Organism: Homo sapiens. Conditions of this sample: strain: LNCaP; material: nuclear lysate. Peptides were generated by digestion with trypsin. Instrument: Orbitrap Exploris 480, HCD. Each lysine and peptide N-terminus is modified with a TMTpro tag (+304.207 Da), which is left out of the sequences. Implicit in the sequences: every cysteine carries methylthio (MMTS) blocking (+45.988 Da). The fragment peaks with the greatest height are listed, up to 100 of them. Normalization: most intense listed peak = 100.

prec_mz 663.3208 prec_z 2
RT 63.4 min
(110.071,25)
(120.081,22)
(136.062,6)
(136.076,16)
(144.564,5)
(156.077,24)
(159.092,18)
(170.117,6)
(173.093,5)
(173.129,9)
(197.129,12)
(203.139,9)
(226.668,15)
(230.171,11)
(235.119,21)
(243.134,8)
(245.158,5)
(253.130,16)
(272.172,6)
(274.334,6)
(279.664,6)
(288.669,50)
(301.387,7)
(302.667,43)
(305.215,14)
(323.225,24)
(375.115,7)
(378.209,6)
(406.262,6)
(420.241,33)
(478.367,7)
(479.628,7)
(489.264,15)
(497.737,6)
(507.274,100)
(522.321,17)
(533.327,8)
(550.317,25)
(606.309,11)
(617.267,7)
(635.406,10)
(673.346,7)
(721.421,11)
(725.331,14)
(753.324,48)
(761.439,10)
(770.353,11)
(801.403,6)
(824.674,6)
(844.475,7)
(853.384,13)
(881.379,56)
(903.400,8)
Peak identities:
203.139 → y2+
420.241 → b1+
507.274 → b2+
753.324 → b4+
881.379 → b5+
489.264 → b2-H2O+
725.331 → a4+
853.384 → a5+
375.115 → internal-PCQ
305.215 → whole tag
Assignment: DSPCQLEAL (prob. 98%)
Monoisotopic mass: 1324.6328 Da; Intensity explained: 36%; Bonds covered: 5 of 8; Species: Homo sapiens; Measured neutral mass: 1324.627 Da; Stretches of unproven order: P3-C4, L6-E7, A8-L9